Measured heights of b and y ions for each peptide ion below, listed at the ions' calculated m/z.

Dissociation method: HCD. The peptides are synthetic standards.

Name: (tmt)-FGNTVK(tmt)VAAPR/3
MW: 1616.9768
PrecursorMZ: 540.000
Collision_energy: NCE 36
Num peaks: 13
175.1190 38 y1
272.1717 25 y2
377.2386 12 b1
414.2459 12 y4
513.3143 12 y5
548.3030 12 b3
553.3422 88 b6++
602.8763 50 b7++
621.3800 62 y10++
638.3949 100 b8++
649.3507 25 b4
673.9135 75 b9++
870.5723 12 y6

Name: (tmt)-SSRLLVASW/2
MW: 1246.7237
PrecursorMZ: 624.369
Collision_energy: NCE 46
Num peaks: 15
205.0972 100 y1
292.1292 57 y2
317.2022 25 b1
337.2133 36 b4++
393.7554 43 b5++
404.2343 25 b2
443.2896 29 b6++
478.8082 11 b7++
522.3242 11 b8++
560.3354 32 b3
673.4194 21 b4
688.4028 7 y6
786.5035 25 b5
844.5040 7 y7
885.5719 18 b6

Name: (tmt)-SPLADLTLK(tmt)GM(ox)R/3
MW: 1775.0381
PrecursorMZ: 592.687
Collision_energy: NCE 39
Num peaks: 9
175.1190 36 y1
317.2022 82 b1
527.3391 18 b3
532.3284 36 y7++
598.3762 18 b4
699.4421 27 b9++
713.4031 100 b5
727.9528 9 b10++
730.4288 9 y11++

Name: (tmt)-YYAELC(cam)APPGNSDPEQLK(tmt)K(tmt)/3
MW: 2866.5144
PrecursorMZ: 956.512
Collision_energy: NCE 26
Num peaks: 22
367.2704 2 y2++
376.2757 4 y1
393.2336 4 b1
487.8418 5 y4++
556.2969 3 b2
600.8895 100 y6++
627.3340 2 b3
658.4030 3 y7++
701.9189 2 y8++
733.5336 2 y2
756.3766 7 b4
835.9775 2 y11++
869.4606 7 b5
884.5039 44 y12++
920.0225 7 y13++
1000.0378 4 y14++
1029.4913 5 b6
1056.5798 4 y15++
1100.5284 20 b7
1156.6196 2 y17++
1200.7716 4 y6
1667.7573 5 b13

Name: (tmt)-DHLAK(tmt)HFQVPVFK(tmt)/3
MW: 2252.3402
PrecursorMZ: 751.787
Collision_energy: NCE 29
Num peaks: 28
345.1971 25 b1
360.2363 2 y4++
376.2757 24 y1
482.2561 15 b2
512.3212 15 b5++
523.3442 29 y2
580.8506 32 b6++
595.3401 11 b3
622.4125 7 y3
654.3849 24 b7++
666.3773 12 b4
718.4142 56 b8++
719.4653 100 y4
767.9484 24 b9++
794.4924 5 y9++
816.4747 3 b10++
818.5338 13 y5
830.0110 5 y10++
866.0090 3 b11++
886.5530 2 y11++
939.5432 1 b12++
946.5923 8 y6
955.0825 7 y12++
1023.6351 6 b5
1093.6608 9 y7
1230.7196 5 y8
1435.8210 4 b8
1534.8894 2 b9

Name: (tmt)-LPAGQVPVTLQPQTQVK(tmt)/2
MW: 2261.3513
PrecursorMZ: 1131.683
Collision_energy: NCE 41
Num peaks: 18
343.2543 100 b1
376.2757 48 y1
440.3070 7 b2
475.3441 21 y2
511.3441 14 b3
568.3656 25 b4
603.4027 11 y3
696.4242 66 b5
704.4504 15 y4
795.4926 27 b6
832.5090 3 y5
892.5453 2 b7
929.5618 32 y6
991.6138 4 b8
1057.6204 2 y7
1092.6615 3 b9
1333.8041 1 b11
1467.8733 2 y11

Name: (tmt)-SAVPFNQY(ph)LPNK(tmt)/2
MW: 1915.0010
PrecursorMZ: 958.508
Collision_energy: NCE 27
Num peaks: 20
317.2022 7 b1
376.2757 9 y1
388.2393 19 b2
487.3078 100 b3
490.3187 1 y2
587.3714 33 y3
700.4555 6 y4
715.3575 12 y9++
731.4290 4 b5
764.8918 2 y10++
845.4719 4 b6
943.4852 4 y5
973.5305 3 b7
1071.5437 1 y6
1185.5867 3 y7
1216.5601 2 b8
1329.6442 8 b9
1429.7079 30 y9
1540.7399 2 b11
1599.8134 1 y11

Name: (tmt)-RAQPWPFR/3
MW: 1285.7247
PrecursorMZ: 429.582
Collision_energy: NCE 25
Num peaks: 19
175.1190 67 y1
193.6393 8 b1++
210.1237 8 y3++
229.1579 7 b2++
293.1871 23 b3++
322.1874 3 y2
341.7135 11 b4++
351.6897 16 y5++
419.2401 100 y3
434.7532 74 b5++
457.3084 15 b2
483.2796 33 b6++
556.8138 87 b7++
585.3670 4 b3
605.3195 10 y4
702.3722 36 y5
830.4308 3 y6
868.4991 4 b5
901.4679 3 y7

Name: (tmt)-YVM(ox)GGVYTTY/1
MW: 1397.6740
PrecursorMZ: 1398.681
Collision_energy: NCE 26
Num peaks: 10
393.2336 25 b1
492.3019 57 b2
639.3373 40 b3
696.3588 14 b4
753.3802 29 b5
852.4487 98 b6
907.3866 8 y8
1015.5120 100 b7
1116.5597 92 b8
1217.6074 96 b9

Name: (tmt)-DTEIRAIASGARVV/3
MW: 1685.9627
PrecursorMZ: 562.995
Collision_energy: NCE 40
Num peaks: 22
118.0863 7 y1
217.1547 8 y2
345.1971 24 b1
373.2558 3 y3
422.7399 24 b5++
446.2448 18 b2
500.3065 5 y10++
501.3144 12 y5
514.8005 7 b7++
550.3191 8 b8++
556.8486 100 y11++
575.2874 99 b3
588.3464 30 y6
593.8351 9 b9++
621.3699 3 y12++
622.3458 40 b10++
657.8644 23 b11++
659.3835 55 y7
671.8937 40 y13++
688.3715 13 b4
772.4676 20 y8
843.5047 25 y9

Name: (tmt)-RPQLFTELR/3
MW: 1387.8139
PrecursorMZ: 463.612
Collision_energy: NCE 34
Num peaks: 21
175.1190 36 y1
193.6393 5 b1++
242.1657 3 b2++
259.6503 1 y4++
288.2030 89 y2
306.1950 4 b3++
333.1845 1 y5++
362.7370 4 b4++
386.2713 3 b1
417.2456 6 y3
436.2712 10 b5++
483.3241 10 b2
486.7950 22 b6++
502.2822 3 y8++
518.2933 23 y4
551.3163 100 b7++
607.8584 9 b8++
665.3617 17 y5
778.4457 5 y6
1003.5571 3 y8
1101.6254 2 b7

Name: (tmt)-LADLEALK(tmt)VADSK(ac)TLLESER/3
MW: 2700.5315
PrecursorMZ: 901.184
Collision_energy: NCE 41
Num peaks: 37
175.1190 55 y1
304.1616 5 y2
343.2543 51 b1
391.1936 40 y3
414.2914 22 b2
520.2361 11 y4
529.3184 100 b3
633.3203 12 y5
642.4024 21 b4
656.9156 41 b8++
706.4499 17 b9++
741.9684 9 b10++
746.4043 7 y6
771.4450 38 b5
799.4819 35 b11++
842.4821 34 b6
842.9979 8 b12++
847.4520 10 y7
873.9936 6 y13++
928.0507 9 b13++
930.5356 4 y14++
955.5662 16 b7
966.0542 7 y15++
978.5745 8 b14++
1017.5575 5 y8
1030.5754 2 y16++
1035.1166 2 b15++
1087.1176 8 y17++
1104.5895 55 y9
1144.6310 3 y18++
1180.1495 3 y19++
1219.6165 10 y10
1264.2172 3 b19++
1290.6536 22 y11
1312.8241 2 b8
1389.7220 15 y12
1411.8925 2 b9

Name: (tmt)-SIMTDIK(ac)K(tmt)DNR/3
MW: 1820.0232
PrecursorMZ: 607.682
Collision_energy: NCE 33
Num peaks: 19
175.1190 10 y1
289.1619 84 y2
317.2022 7 b1
404.1888 2 y3
430.2863 6 b2
466.2798 4 y5++
522.8218 87 y6++
561.3268 4 b3
580.3353 5 y7++
630.8591 3 y8++
662.3745 3 b4
696.3793 4 y9++
709.4281 8 b8++
752.9214 5 y10++
766.9415 100 b9++
777.4014 46 b5
823.9630 15 b10++
890.4855 4 b6
1260.7109 2 y8

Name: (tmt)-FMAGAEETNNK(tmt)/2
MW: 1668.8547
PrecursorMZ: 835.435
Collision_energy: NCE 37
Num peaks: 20
376.2757 67 y1
377.2386 100 b1
490.3187 30 y2
508.2791 71 b2
579.3162 40 b3
604.3616 26 y3
636.3377 34 b4
705.4092 32 y4
707.3748 31 b5
834.4518 26 y5
836.4174 98 b6
963.4944 18 y6
965.4600 31 b7
1034.5316 9 y7
1066.5077 8 b8
1091.5530 39 y8
1162.5901 24 y9
1180.5505 11 b9
1293.6306 20 y10
1294.5935 20 b10